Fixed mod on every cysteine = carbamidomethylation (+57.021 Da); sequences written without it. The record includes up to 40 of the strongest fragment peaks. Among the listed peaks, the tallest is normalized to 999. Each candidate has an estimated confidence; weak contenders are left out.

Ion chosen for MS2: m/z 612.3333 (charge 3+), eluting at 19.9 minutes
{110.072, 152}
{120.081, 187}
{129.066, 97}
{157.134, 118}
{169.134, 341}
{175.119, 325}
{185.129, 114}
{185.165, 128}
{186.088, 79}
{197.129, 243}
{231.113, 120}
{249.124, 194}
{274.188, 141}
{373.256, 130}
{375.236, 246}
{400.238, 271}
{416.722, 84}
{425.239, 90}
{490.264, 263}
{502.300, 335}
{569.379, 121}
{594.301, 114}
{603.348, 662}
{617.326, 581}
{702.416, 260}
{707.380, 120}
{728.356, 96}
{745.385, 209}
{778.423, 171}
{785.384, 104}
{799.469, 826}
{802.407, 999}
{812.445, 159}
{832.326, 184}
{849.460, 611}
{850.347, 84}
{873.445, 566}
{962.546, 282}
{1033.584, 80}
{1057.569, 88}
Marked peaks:
y7 802.407
b9 849.460
y5 617.326
y8 873.445
y4 502.300
y1 175.119
b10 962.546
y6 745.385
b8 778.423
imm. H 110.072
y2 274.188
y3 373.256
b7 707.380
int(AL-CO) 157.134
b6 594.301
int(AL) 185.129
y7-NH3 785.384
int(AG) 129.066
y6-NH3 728.356
y10 1057.569
b9-NH3(2+) 416.722
b11 1033.584
int(GQ) 186.088
Sequences that fit: {"GNTALHIAALAGQDEVVR": "99%"}
Mods: none; Chemical formula: C78H131N25O26; Monoisotopic mass: 1833.9697 Da; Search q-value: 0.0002; Order not fixed by the main ion series: G1-H6
Looks chimeric with: EFSENKDIAPVIDVTR (3+), giving y3 375.236, y4 490.264, y5 603.348, y6 702.416, y7 799.469

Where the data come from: Proteins were subjected to digestion with trypsin. MS used: Q Exactive Plus.